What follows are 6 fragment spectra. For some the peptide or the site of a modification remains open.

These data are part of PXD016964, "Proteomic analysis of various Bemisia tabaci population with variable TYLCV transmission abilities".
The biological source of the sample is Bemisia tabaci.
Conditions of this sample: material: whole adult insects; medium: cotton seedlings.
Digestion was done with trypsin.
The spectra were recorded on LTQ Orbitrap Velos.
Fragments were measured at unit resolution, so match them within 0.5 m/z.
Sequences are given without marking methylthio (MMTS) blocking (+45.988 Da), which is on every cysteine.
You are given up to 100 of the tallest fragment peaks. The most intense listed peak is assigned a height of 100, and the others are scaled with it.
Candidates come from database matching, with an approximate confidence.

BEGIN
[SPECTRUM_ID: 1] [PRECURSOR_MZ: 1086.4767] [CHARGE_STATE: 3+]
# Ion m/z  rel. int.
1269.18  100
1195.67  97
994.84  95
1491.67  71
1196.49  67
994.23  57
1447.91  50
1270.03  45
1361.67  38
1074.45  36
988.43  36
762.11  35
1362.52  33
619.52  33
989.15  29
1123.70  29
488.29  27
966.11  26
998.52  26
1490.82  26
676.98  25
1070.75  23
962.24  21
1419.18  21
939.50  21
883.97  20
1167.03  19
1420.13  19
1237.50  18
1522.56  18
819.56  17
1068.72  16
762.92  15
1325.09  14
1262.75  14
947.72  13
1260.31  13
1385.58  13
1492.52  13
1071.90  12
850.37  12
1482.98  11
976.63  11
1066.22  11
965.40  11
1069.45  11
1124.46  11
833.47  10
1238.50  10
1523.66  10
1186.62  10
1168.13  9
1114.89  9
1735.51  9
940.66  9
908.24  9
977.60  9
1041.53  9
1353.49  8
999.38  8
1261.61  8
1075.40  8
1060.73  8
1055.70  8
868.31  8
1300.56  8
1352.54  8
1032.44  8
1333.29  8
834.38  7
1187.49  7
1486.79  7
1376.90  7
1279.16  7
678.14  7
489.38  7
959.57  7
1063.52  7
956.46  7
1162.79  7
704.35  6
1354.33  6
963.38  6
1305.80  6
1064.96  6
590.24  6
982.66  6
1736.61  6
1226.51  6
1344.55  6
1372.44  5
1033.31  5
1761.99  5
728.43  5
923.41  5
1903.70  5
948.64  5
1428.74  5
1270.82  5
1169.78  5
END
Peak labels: 488.29 = y(5)+, 833.47 = y(8)+ +ETD, 962.24 = y(9)+ +E, 1237.50 = y(11)+ +FK, 619.52 = y(11)++, 1352.54 = y(12)+ +D, 676.98 = y(12)++, 1522.56 = y(14)+ +GI, 762.11 = y(14)++, 819.56 = y(15)++ +D, 883.97 = y(16)++ +E, 998.52 = y(18)++ +TQ, 1123.70 = y(20)++ +SY, 1167.03 = y(21)++ +S, 1195.67 = y(22)++ +G, 1269.18 = y(23)++ +F, 1333.29 = y(24)++ +Q, 1361.67 = y(25)++ +G, 1419.18 = y(26)++ +N[Deamidated], 1447.91 = y(27)++ +G, 994.84 = y(28)+++ +S, 1032.44 = y(29)+++ +L, 1491.67 = b(14)+, 1385.58 = b(25)++, 1186.62 = y(22)-H2O++, 1260.31 = y(23)-H2O++, 850.37 = b(8)-H2O+, 908.24 = y(25)+++ or b(9)-NH3+, 489.38 = y(5)+ isotope, 963.38 = y(9)+ isotope, 1238.50 = y(11)+ isotope, 1492.52 = b(14)+ isotope, 1523.66 = y(14)+ isotope
Leading candidate: YLSGN[Deamidated]GQFGSSYTQEDGIDFKEETDAAGNR
Match confidence: good
Bonds covered: 19 of 29

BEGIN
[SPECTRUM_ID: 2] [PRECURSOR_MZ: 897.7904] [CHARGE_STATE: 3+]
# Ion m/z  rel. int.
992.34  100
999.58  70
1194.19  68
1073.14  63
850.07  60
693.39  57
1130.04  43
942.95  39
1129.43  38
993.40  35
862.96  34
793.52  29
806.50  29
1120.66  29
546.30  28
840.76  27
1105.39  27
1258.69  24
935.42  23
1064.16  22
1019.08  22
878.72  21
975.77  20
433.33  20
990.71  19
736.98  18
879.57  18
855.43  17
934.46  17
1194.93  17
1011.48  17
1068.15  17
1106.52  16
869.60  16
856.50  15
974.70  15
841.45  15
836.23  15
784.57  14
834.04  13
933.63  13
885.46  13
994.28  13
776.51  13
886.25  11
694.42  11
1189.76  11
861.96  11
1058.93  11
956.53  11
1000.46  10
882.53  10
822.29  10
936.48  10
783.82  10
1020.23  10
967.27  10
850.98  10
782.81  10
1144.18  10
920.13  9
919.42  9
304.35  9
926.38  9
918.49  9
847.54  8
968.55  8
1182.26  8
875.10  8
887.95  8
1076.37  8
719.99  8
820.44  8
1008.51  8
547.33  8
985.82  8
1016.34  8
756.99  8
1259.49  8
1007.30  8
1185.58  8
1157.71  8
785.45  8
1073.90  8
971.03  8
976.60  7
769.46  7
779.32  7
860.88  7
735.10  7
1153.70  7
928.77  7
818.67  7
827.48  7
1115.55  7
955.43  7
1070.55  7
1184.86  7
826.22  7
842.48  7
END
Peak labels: 304.35 = y(2)+ +ER, 433.33 = y(3)+ +E, 546.30 = y(4)+ +L, 693.39 = y(5)+ +F, 806.50 = y(6)+ +I, 935.42 = y(7)+ +E, 992.34 = y(8)+ +G, 769.46 = b(6)+, 955.43 = b(8)+ +SV, 1157.71 = b(10)+ +SD, 736.98 = b(13)++ +ADE, 793.52 = b(14)++ +I, 850.07 = b(15)++ +L, 878.72 = b(16)++ +G, 942.95 = b(17)++ +E, 999.58 = b(18)++ +I, 1073.14 = b(19)++ +F, 1130.04 = b(20)++ +L, 1194.19 = b(21)++ +E, 1258.69 = b(22)++ or y(22)-H2O++, 547.33 = y(4)+ isotope, 694.42 = y(5)+ isotope, 936.48 = y(7)+ isotope, 993.40 = y(8)+ isotope
Leading candidate: RQELIESVSDADEILGEIFLEER with an M+1 precursor
Match confidence: firm
Bonds covered: 12 of 22

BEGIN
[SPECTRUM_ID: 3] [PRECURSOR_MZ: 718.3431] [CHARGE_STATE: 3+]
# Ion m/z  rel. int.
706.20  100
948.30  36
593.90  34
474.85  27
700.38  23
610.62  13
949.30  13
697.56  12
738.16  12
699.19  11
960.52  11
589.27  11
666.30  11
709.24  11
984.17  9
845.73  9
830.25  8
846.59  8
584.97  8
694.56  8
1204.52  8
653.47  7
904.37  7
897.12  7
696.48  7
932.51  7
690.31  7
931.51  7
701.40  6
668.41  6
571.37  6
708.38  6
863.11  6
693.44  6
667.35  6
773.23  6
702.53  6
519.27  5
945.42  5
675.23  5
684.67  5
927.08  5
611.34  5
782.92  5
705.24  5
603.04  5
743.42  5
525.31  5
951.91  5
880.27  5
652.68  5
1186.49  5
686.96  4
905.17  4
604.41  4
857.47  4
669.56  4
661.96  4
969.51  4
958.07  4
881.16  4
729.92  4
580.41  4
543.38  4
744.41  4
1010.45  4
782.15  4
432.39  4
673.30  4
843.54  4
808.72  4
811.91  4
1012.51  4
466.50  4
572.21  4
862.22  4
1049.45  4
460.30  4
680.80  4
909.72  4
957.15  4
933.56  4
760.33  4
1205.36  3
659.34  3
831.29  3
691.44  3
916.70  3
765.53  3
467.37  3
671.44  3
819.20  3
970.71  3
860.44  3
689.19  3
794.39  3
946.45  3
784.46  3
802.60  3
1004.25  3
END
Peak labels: 738.16 = y(6)+, 948.30 = y(8)+ +PI, 474.85 = y(8)++, 1049.45 = y(9)+ +T, 945.42 = b(8)+, 1204.52 = b(11)+ +GTT, 709.24 = y(13)-H2O++, 593.90 = b(11)-H2O++, 589.27 = y(5)+ or b(5)+, 699.19 = b(6)-H2O+ or b(13)-H2O++, 946.45 = b(8)+ isotope, 949.30 = y(8)+ isotope, 1205.36 = b(11)+ isotope
Leading candidate: TNM[Oxidation]LLQLDGTTPICEDIGR with an M+1 precursor
Match confidence: fair

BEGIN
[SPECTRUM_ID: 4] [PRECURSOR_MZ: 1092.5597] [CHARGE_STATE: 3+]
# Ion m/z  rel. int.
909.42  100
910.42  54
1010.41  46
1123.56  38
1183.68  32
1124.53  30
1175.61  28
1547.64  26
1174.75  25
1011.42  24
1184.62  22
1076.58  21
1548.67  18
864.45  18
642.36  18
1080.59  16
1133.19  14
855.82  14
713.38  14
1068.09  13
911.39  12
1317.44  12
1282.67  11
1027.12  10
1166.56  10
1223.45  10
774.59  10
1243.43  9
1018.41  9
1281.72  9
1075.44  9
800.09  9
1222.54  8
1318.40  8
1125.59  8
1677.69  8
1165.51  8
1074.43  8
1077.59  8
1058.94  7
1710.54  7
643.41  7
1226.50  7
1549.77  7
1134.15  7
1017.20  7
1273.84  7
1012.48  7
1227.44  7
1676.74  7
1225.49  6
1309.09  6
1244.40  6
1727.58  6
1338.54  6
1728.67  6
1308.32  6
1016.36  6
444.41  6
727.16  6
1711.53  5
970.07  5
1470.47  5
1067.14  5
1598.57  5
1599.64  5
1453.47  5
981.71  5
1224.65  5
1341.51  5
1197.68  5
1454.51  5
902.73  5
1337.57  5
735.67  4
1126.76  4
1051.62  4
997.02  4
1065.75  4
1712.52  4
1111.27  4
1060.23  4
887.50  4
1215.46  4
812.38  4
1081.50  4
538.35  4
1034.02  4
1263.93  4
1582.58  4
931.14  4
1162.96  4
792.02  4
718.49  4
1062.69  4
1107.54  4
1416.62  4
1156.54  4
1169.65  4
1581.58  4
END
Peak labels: 642.36 = y(6)+, 713.38 = y(7)+ +A, 812.38 = y(8)+ +V, 909.42 = y(9)+ +P, 1010.41 = y(10)+ +T, 1123.56 = y(11)+ +L, 1222.54 = y(12)+ +V, 1337.57 = y(13)+ +D, 1547.64 = y(15)+ +PL, 774.59 = y(15)++, 1676.74 = y(16)+ +E, 887.50 = b(8)+, 1016.36 = b(9)+ +E, 1243.43 = b(11)+ +QV, 1598.57 = b(14)+ +NLQ, 800.09 = b(14)++, 864.45 = b(15)++ +E, 1027.12 = b(18)++ +PLD, 1076.58 = b(19)++ +V, 1133.19 = b(20)++ +L, 1183.68 = b(21)++ +T, 1281.72 = b(23)++ +PV, 1317.44 = b(24)++ +A, 1225.49 = b(11)-H2O+, 1226.50 = b(11)-NH3+, 1174.75 = b(21)-H2O++, 855.82 = b(15)-NH3++ or b(15)-H2O++, 1018.41 = b(18)-NH3++ or b(18)-H2O++, 1223.45 = b(22)-H2O++ or b(22)-NH3++, 910.42 = y(9)+ isotope, 1011.42 = y(10)+ isotope, 1124.53 = y(11)+ isotope, 1227.44 = b(11)-NH3+ isotope, 1244.40 = b(11)+ isotope, 1548.67 = y(15)+ isotope, 1599.64 = b(14)+ isotope, 1677.69 = y(16)+ isotope
Leading candidate: QGETVKEDEQVNLQEPLDVLTPVAPTPEAK with an M+1 precursor
Match confidence: firm
Bonds covered: 13 of 29

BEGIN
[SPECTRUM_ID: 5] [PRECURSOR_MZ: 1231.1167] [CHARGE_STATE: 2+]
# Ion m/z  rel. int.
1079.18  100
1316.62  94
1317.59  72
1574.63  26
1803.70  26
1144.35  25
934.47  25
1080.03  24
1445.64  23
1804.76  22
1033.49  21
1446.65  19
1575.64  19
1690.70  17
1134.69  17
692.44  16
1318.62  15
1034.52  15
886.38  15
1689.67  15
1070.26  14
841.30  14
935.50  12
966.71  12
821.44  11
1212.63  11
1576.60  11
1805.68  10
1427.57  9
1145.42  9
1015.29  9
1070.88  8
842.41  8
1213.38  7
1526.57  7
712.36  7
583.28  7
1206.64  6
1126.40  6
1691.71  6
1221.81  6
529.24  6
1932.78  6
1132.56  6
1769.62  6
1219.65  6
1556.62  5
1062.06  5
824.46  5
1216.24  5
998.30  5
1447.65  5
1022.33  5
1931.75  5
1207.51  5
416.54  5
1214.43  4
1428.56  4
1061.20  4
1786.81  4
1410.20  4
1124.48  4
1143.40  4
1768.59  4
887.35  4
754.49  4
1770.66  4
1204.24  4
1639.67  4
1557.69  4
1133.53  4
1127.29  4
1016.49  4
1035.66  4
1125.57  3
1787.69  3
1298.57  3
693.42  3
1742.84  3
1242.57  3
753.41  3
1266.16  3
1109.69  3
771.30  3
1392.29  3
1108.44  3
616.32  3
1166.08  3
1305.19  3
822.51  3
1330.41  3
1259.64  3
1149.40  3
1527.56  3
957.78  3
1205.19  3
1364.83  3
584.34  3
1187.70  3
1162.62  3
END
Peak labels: 692.44 = y(6)+, 821.44 = y(7)+ +E, 934.47 = y(8)+ +L, 1033.49 = y(9)+ +V, 1132.56 = y(10)+ +V, 1219.65 = y(11)+ +S, 1316.62 = y(12)+ +P, 1445.64 = y(13)+ +E, 1574.63 = y(14)+ +E, 1689.67 = y(15)+ +D, 1803.70 = y(16)+ +N, 1079.18 = y(19)++ +PQK, 771.30 = b(7)+, 886.38 = b(8)+ +D, 1015.29 = b(9)+ +E, 1144.35 = b(10)+ +E, 1427.57 = b(13)+ +PSV, 1526.57 = b(14)+ +V, 1639.67 = b(15)+ +L, 1768.59 = b(16)+ +E, 1298.57 = y(12)-H2O+, 1556.62 = y(14)-H2O+, 1786.81 = y(16)-NH3+, 753.41 = b(7)-H2O+, 998.30 = b(9)-NH3+, 1126.40 = b(10)-H2O+, 1213.38 = a(11)+, 966.71 = y(17)++ or b(17)++, 1134.69 = y(20)-H2O++ or b(21)-H2O++, 693.42 = y(6)+ isotope, 822.51 = y(7)+ isotope, 887.35 = b(8)+ isotope, 935.50 = y(8)+ isotope, 1034.52 = y(9)+ isotope, 1133.53 = y(10)+ isotope, 1145.42 = b(10)+ isotope, 1317.59 = y(12)+ isotope, 1428.56 = b(13)+ isotope, 1446.65 = y(13)+ isotope, 1527.56 = b(14)+ isotope, 1575.64 = y(14)+ isotope, 1690.70 = y(15)+ isotope, 1787.69 = y(16)-NH3+ isotope, 1804.76 = y(16)+ isotope
Leading candidate: SSEPQKNDEEPSVVLEYIGIAR with an M+1 precursor
Match confidence: firm
Bonds covered: 12 of 21

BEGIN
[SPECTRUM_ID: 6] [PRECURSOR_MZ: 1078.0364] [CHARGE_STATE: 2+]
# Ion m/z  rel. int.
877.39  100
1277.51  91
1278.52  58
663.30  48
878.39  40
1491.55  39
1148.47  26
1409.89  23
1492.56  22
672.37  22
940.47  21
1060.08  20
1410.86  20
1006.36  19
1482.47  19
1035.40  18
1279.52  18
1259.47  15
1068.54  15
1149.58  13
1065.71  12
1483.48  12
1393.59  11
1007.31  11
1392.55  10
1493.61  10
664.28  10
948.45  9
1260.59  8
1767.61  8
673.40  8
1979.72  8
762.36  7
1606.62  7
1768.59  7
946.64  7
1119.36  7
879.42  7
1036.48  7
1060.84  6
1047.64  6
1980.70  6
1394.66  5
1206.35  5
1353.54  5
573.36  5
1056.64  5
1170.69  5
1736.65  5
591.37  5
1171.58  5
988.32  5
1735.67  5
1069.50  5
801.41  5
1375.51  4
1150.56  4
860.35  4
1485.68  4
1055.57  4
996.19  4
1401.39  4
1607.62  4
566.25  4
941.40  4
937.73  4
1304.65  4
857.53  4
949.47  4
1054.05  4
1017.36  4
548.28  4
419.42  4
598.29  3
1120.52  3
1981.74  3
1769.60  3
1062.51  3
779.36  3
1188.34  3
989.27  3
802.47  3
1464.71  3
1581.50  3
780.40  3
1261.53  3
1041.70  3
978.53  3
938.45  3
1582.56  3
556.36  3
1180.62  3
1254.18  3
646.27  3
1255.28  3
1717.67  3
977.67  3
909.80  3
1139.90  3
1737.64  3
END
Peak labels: 573.36 = y(5)+, 672.37 = y(6)+ +V, 801.41 = y(7)+ +E, 948.45 = y(8)+ +F, 1035.40 = y(9)+ +S, 1148.47 = y(10)+ +L, 1277.51 = y(11)+ +E, 1392.55 = y(12)+ +D, 1491.55 = y(13)+ +V, 1606.62 = y(14)+ +D, 1735.67 = y(15)+ +E, 548.28 = b(4)+, 663.30 = b(5)+ +D, 762.36 = b(6)+ +V, 877.39 = b(7)+ +D, 1006.36 = b(8)+ +E, 1119.36 = b(9)+ +L, 1206.35 = b(10)+ +S, 1353.54 = b(11)+ +F, 1482.47 = b(12)+ +E, 1581.50 = b(13)+ +V, 1767.61 = b(15)+ +GE, 1979.72 = b(17)+ +VI, 1017.36 = y(9)-H2O+, 1259.47 = y(11)-H2O+, 1375.51 = y(12)-NH3+, 1717.67 = y(15)-H2O+, 646.27 = b(5)-NH3+, 860.35 = b(7)-NH3+, 988.32 = b(8)-H2O+, 1188.34 = b(10)-H2O+, 1068.54 = precursor-H2O++, 664.28 = b(5)+ isotope, 673.40 = y(6)+ isotope, 802.47 = y(7)+ isotope, 878.39 = b(7)+ isotope, 949.47 = y(8)+ isotope, 1007.31 = b(8)+ isotope, 1036.48 = y(9)+ isotope, 1120.52 = b(9)+ isotope, 1149.58 = y(10)+ isotope, 1260.59 = y(11)-H2O+ isotope, 1278.52 = y(11)+ isotope, 1483.48 = b(12)+ isotope, 1492.56 = y(13)+ isotope, 1582.56 = b(13)+ isotope, 1607.62 = y(14)+ isotope, 1736.65 = y(15)+ isotope, 1768.59 = b(15)+ isotope, 1980.70 = b(17)+ isotope
Leading candidate: YVREDVDELSFEVGEVIR with an M+1 precursor
Match confidence: firm
Bonds covered: 13 of 17